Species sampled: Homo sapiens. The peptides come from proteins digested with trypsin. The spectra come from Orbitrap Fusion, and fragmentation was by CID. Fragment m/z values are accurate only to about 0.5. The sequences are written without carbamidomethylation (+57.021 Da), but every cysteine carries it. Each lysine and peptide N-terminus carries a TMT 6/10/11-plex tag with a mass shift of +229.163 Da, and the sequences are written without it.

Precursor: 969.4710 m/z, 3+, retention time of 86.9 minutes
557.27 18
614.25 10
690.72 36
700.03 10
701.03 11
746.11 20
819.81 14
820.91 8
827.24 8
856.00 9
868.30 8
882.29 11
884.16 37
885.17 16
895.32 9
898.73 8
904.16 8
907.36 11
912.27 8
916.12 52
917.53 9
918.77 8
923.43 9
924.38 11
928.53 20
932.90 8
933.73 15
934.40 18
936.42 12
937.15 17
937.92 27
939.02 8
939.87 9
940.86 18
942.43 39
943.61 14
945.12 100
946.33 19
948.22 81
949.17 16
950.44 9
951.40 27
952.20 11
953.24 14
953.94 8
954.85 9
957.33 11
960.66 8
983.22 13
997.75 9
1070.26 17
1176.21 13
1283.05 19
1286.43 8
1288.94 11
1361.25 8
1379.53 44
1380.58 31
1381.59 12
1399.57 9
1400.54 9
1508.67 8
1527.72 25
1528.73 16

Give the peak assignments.
884.16	y(8)
1379.53	y(13)
690.72	y(13)^2
939.87	y(17)^2
1070.26	y(19)^2
1288.94	y(24)^2
557.27	b(3)
614.25	b(4)
882.29	b(7)
1286.43	b(10)
1399.57	b(11)
1527.72	b(12)
1283.05	b(22)^2
885.17	y(8)+i
1380.58	y(13)+i
1400.54	b(11)+i
1528.73	b(12)+i

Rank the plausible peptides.
  TPEGPGNM(ox)EQIQPEGIVGSMEHPAR	very strong

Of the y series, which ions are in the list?
y8, y13, y17, y19 and y24.